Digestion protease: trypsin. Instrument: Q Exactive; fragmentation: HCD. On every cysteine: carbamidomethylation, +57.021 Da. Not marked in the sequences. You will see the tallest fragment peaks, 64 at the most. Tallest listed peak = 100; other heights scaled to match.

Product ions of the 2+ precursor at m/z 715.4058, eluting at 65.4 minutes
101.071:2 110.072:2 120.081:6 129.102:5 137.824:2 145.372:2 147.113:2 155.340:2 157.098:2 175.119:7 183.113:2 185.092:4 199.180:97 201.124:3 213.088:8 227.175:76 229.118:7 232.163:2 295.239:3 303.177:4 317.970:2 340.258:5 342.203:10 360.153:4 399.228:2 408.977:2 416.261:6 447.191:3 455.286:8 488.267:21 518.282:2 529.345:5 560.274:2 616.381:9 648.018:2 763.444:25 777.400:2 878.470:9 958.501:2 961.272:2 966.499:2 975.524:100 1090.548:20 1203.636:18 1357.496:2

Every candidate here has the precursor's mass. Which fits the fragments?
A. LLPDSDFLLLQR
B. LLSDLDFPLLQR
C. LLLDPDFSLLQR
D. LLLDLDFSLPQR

Answer: C
The counts of b and y ions that match are 6 for A, 6 for B, 14 for C and 9 for D.

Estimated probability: 99%
Peak labels:
101.071: immonium Q
120.081: immonium F
175.119: y1
183.113: int(SL-H2O)
185.092: int(DP-CO)
199.180: a2
201.124: int(SL)
213.088: int(DP)
227.175: b2
229.118: int(LD)
303.177: y2
340.258: b3
342.203: int(LLD)
360.153: int(PDF)
416.261: y3
455.286: b4
488.267: y8^2
529.345: y4
560.274: int(PDFSL)
616.381: y5
763.444: y6
878.470: y7
958.501: y8-NH3
975.524: y8
1090.548: y9
1203.636: y10